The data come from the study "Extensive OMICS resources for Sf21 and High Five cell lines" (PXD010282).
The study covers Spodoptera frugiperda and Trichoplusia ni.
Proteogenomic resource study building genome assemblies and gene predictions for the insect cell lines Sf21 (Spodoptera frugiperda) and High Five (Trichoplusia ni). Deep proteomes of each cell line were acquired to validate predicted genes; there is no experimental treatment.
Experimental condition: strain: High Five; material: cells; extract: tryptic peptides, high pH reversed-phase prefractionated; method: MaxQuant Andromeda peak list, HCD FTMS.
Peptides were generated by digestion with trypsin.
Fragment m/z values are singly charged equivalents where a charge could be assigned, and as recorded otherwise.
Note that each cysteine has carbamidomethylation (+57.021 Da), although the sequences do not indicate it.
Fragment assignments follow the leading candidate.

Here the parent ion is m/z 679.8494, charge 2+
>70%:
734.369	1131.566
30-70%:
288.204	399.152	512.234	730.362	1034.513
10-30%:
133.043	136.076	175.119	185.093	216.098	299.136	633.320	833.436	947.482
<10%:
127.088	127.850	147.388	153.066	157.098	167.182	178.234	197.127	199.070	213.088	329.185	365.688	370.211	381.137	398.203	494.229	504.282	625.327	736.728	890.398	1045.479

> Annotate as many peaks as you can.
1131.566 (y10), 734.369 (y6), 1034.513 (y9), 288.204 (y2), 947.482 (y8), 833.436 (y7), 175.119 (y1), 299.136 (int(PSN)), 633.320 (y5), 185.093 (int(PS)), 157.098 (int(PS-CO)), 504.282 (y4), 625.327 (b7), 398.203 (int(PSNV))

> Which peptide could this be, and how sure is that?
GGLPSNVTETDLR - 99%

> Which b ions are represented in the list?
b7.

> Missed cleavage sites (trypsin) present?
Count: 0.

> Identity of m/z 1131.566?
m/z 1131.566 is due to y10, that is, the last 10 residues (PSNVTETDLR), charge 1+.

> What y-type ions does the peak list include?
y1, y2, y4, y5, y6, y7, y8, y9 and y10.